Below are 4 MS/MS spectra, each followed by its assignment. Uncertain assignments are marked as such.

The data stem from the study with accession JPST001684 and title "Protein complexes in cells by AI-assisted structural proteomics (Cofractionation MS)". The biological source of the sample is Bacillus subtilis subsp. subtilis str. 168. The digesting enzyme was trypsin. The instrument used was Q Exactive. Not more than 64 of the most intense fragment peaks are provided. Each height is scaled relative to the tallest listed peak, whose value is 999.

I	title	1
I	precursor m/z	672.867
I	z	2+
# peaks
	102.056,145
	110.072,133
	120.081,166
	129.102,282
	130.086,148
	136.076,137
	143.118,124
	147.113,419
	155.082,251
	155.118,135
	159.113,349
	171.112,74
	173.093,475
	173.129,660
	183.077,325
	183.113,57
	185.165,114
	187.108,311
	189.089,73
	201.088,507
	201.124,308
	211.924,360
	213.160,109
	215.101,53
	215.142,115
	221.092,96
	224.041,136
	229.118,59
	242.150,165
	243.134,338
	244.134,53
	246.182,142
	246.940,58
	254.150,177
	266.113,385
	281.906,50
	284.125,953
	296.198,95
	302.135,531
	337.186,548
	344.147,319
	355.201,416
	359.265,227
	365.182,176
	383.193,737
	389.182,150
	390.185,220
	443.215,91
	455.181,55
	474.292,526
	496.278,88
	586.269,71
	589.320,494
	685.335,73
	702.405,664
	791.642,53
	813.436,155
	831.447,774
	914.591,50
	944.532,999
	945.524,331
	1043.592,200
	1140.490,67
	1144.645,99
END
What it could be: no peptide assigned

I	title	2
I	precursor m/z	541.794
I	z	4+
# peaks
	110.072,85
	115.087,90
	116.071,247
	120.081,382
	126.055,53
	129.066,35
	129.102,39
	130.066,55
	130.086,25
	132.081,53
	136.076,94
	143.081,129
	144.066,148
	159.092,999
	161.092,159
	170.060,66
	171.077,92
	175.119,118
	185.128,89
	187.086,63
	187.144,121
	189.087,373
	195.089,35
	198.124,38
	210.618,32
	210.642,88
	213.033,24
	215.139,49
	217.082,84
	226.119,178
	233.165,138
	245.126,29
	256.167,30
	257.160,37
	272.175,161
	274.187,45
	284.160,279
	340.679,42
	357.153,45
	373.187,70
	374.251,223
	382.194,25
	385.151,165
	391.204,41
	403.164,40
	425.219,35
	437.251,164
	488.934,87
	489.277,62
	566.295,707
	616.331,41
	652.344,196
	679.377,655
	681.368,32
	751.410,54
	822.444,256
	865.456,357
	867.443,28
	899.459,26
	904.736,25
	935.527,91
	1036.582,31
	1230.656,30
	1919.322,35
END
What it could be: no confident match

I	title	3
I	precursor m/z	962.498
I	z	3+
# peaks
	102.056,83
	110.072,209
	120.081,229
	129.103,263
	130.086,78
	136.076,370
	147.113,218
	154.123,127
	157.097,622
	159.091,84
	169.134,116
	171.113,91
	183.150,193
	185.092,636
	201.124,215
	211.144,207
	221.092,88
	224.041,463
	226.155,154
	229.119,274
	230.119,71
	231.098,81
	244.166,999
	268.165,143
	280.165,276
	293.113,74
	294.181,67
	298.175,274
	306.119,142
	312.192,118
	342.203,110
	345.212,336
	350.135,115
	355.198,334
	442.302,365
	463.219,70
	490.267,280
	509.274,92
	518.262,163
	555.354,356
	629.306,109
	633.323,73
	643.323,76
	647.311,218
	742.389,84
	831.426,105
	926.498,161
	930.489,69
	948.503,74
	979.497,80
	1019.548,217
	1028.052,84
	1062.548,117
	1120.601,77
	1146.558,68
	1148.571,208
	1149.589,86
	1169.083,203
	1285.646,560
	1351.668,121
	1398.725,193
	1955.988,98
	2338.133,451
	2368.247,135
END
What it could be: no confident match

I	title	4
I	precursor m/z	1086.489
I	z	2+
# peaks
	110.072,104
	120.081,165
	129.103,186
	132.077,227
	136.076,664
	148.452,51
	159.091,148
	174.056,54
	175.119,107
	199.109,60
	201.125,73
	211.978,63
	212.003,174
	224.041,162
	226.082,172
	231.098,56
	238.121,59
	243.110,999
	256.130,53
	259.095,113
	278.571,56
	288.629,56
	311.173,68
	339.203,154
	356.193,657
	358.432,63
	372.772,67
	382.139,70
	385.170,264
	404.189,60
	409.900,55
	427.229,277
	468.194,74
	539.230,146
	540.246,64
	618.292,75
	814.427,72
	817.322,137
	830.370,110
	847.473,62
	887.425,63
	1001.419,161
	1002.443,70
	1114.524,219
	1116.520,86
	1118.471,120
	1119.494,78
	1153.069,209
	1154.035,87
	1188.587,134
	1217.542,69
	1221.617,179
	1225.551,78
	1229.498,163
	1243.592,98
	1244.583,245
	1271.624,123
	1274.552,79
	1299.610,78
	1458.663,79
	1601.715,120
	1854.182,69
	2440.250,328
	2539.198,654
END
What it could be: no confident match